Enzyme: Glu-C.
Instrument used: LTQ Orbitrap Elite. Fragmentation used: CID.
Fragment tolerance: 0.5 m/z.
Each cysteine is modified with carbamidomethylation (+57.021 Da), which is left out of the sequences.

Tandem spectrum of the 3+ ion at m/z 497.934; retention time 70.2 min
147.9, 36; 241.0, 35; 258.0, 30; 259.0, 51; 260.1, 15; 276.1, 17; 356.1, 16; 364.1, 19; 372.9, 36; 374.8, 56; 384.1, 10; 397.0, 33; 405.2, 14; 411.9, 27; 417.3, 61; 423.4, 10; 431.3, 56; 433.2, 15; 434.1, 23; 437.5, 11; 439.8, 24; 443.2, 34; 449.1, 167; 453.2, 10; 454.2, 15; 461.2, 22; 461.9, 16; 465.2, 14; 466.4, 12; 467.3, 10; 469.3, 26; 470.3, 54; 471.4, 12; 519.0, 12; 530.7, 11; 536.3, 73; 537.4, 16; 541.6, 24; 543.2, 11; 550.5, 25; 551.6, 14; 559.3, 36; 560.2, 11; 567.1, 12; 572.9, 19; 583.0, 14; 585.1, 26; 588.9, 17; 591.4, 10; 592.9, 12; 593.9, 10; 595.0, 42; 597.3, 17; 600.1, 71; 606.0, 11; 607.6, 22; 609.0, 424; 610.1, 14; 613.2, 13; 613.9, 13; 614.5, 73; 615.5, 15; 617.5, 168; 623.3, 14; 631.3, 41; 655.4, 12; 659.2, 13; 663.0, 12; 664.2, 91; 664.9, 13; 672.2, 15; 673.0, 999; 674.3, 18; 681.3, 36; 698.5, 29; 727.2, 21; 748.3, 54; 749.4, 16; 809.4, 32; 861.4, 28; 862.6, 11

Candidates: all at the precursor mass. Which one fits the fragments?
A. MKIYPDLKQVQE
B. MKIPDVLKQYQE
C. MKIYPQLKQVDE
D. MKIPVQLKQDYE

Final answer: A, MKIYPDLKQVQE. The b and y ions that match come to 15 for A, 13 for B, 9 for C and 9 for D.

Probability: 99%
Peak labels: y1 at 147.9; y5 at 631.3; b4 at 536.3; b6 at 748.3; b7 at 861.4; b7++ at 431.3; b9++ at 559.3; b10++ at 609.0; b11++ at 673.0; b11+++ at 449.1; y2-H2O at 258.0; y2-NH3 at 259.0; b11-H2O++ or b11-NH3++ at 664.2; b4 iso1 at 537.4; b6 iso1 at 749.4